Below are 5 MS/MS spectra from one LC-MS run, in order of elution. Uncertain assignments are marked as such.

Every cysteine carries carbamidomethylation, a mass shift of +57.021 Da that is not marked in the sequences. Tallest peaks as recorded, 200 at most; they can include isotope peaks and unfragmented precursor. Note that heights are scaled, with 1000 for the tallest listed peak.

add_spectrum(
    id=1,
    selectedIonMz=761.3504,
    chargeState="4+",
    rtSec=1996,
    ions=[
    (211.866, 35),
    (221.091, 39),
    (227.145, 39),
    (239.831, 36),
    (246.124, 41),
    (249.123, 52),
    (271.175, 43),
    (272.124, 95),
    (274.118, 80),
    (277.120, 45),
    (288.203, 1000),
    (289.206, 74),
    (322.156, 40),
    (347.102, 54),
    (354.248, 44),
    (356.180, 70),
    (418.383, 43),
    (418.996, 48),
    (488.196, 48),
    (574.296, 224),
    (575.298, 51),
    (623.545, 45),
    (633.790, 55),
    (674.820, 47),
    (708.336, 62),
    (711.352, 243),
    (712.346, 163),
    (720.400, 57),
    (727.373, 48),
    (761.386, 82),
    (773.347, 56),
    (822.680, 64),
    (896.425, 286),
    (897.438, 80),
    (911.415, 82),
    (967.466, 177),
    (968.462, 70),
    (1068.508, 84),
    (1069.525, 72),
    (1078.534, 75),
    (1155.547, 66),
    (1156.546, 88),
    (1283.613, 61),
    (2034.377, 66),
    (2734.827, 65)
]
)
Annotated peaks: 246.124 is internal SW-CO | 249.123 is internal FE-CO | 271.175 is y2-NH3 | 272.124 is b3 | 274.118 is internal SW | 277.120 is internal FE | 288.203 is y2 | 289.206 is y2 isotope | 356.180 is y6++ | 488.196 is b5 | 574.296 is y5 | 575.298 is y5 isotope | 633.790 is y12-NH3++ | 711.352 is y6 | 896.425 is y8 | 967.466 is y9 | 968.462 is y9 isotope | 1068.508 is y10 | 1155.547 is y11 | 1156.546 is y11 isotope | 1283.613 is y12
First choice: AEAESWYKQKFEEMQSTAGQHGNDLR selected as M+2
Confidence: leaning
Alternatives: AEAESWYKQ[+0.9840]KFEEMQSTAGQHGNDLR selected as M+1 (doubtful)
The 1 Da shift has two readings: isotope or deamidation.
Protein's organism: Salmo salar

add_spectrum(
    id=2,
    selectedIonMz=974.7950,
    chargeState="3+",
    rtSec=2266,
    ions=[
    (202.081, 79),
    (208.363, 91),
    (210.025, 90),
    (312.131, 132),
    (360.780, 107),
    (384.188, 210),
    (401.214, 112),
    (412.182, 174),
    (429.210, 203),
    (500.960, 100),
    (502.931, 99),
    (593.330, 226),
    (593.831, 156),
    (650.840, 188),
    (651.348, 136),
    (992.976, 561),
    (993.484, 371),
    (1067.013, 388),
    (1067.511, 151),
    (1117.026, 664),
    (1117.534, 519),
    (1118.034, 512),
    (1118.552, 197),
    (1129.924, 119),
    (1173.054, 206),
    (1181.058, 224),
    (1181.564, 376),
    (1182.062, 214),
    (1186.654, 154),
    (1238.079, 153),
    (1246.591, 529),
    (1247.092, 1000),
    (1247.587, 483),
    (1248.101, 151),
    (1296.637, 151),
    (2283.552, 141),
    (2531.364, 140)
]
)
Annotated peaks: 202.081 is internal SN | 312.131 is b4-H2O | 401.214 is a5 | 412.182 is b5-NH3 | 429.210 is b5 | 593.330 is y10++ | 593.831 is y10++ isotope | 650.840 is y11++ | 651.348 is y11++ isotope | 992.976 is y17++ | 993.484 is y17++ isotope | 1117.026 is y19++ | 1117.534 is y19++ isotope | 1118.034 is y19++ 2nd isotope | 1181.058 is y20++ | 1181.564 is y20++ isotope | 1182.062 is y20++ 2nd isotope | 1238.079 is y21-NH3++ | 1246.591 is y21++ | 1247.092 is y21++ isotope | 1247.587 is y21++ 2nd isotope
First choice: AGSNVMQTFTFYASDDKLENRGNAQR selected as M+2
Confidence: tentative

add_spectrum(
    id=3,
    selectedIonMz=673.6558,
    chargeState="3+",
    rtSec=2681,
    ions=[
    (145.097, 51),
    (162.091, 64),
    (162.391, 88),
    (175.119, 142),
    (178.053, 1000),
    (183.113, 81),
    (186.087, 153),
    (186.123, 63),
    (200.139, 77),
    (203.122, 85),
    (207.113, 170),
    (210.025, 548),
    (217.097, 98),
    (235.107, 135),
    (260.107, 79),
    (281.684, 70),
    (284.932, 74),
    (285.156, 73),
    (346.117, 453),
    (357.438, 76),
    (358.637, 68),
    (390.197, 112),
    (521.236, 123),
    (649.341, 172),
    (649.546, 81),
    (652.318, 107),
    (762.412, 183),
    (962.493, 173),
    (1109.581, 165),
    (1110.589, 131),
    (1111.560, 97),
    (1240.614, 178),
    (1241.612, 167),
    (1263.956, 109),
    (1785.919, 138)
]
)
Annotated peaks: 186.123 is y2-H2O | 207.113 is a2 | 217.097 is b2-H2O | 235.107 is b2 | 285.156 is internal GQV | 346.117 is internal CGQ | 390.197 is y4 | 521.236 is y5 | 649.341 is y6 | 762.412 is y7 | 962.493 is y9 | 1109.581 is y10 | 1110.589 is y10 isotope | 1240.614 is y11 | 1241.612 is y11 isotope
First choice: FSVCGQVMFAEIKMEGGK selected as M+1
Confidence: fairly confident
Formula: C88H140N22O26S3
Calculated monoisotopic mass: 2016.9471 Da
Order not fixed by the main ion series: F1-S2, V3-V7, A10-E11, E15-K18

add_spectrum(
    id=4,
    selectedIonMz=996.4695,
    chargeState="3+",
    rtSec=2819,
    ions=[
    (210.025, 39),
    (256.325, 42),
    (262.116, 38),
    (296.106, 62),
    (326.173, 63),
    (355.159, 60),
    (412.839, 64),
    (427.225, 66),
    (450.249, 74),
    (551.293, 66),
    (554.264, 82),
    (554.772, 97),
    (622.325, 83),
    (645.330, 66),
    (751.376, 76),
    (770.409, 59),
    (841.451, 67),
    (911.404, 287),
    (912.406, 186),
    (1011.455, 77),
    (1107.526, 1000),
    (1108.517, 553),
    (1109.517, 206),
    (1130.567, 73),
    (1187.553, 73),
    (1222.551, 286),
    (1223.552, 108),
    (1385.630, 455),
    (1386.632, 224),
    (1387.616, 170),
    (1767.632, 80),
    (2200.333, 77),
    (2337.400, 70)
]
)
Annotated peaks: 326.173 is b7-H2O++ | 450.249 is y4 | 551.293 is y5 | 554.264 is y10++ | 622.325 is y6 | 751.376 is y7 | 770.409 is b8 | 841.451 is b9 | 911.404 is y8 | 912.406 is y8 isotope | 1107.526 is y10 | 1222.551 is y11 | 1223.552 is y11 isotope | 1385.630 is y12 | 1386.632 is y12 isotope
First choice: TGGKPVETAFVDNDGIYDPVCEATGAFR selected as M+1
Confidence: fairly confident
Formula: C130H196N34O45S
Calculated monoisotopic mass: 2985.3815 Da
Protein's organism: Salmo salar
Order not fixed by the main ion series: T1-T8, F10-I16, P19-V20, G25-R28

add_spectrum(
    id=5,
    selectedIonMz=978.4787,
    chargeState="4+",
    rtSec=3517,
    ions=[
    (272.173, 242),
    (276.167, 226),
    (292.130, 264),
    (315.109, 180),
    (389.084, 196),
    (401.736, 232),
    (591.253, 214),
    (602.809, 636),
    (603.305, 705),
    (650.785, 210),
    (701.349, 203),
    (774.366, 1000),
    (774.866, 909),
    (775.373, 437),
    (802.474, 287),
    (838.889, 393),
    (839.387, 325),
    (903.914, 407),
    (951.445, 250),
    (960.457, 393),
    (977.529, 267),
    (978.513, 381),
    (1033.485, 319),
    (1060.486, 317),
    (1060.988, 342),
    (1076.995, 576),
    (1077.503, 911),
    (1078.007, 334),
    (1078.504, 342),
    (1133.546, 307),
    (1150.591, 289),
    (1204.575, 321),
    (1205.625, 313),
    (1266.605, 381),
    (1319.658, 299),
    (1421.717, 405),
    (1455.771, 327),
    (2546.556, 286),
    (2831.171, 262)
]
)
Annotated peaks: 272.173 is y2 | 292.130 is internal SGF | 401.736 is y6++ | 602.809 is y10++ | 603.305 is y10++ isotope | 774.366 is y13++ | 774.866 is y13++ isotope | 775.373 is y13++ 2nd isotope | 802.474 is y6 | 838.889 is y14++ | 839.387 is y14++ isotope | 951.445 is y16-NH3++ | 1033.485 is y17++ | 1076.995 is y18++ | 1077.503 is y18++ isotope | 1078.007 is y18++ 2nd isotope | 1078.504 is y18++ 3rd isotope | 1133.546 is y19++ | 1319.658 is y11
First choice: AVSGFYTSNAAGKEFLLSFLEEPMDTEGDVQFRPR selected as M+2
Confidence: fairly confident
Formula: C175H262N44O56S
Calculated monoisotopic mass: 3907.8727 Da
Protein's organism: Salmo salar
Order not fixed by the main ion series: A1-L16, F19-E21, P23-M24, T26-D29, V30-R33, P34-R35

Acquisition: Sample from Salmo salar. Skin mucus soluble protein (20 µg in PBS, pH 8 with ammonium bicarbonate) digested with trypsin overnight; nanoLC (Ultimate 3000) coupled to Q Exactive LC-MS/MS; MaxQuant label-free (MaxLFQ) quantification against salmon proteome. Sample conditions: material: skin mucus; time: 7 weeks of feeding. The peptides result from digestion with trypsin. The measurements used Q Exactive as the mass spectrometer and HCD for fragmentation.